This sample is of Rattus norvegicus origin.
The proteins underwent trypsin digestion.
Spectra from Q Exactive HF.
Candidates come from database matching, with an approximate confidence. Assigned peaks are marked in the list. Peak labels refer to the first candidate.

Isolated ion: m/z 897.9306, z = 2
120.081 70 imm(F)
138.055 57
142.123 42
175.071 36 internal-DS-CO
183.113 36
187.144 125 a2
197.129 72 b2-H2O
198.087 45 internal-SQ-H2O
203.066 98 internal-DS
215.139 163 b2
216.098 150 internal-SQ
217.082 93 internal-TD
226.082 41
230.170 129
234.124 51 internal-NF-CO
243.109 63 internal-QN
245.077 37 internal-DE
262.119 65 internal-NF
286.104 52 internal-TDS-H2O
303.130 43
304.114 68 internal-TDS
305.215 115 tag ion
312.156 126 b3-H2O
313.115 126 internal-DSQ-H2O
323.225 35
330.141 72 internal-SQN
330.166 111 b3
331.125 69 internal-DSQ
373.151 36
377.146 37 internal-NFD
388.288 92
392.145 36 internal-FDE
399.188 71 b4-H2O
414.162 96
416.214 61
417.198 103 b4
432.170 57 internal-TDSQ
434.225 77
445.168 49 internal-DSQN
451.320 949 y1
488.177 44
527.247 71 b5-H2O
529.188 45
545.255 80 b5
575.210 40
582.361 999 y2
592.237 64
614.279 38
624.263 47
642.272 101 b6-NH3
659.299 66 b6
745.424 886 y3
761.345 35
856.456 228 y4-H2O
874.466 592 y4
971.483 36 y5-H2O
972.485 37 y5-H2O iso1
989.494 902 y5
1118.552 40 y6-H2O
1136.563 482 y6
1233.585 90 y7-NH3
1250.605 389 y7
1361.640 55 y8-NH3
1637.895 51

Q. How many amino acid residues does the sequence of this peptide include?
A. The peptide is 12 residues long.

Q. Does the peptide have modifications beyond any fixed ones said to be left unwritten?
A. Yes. To report: a TMTpro tag on K12.

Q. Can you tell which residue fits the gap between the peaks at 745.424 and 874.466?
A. The separation is 129.042, consistent with glutamate (E) at residue mass 129.043.

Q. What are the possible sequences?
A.
- LTDSQNFDEYMK(+304.21)	near certain, 99%

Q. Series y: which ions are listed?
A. y1, y2, y3, y4, y5, y6 and y7.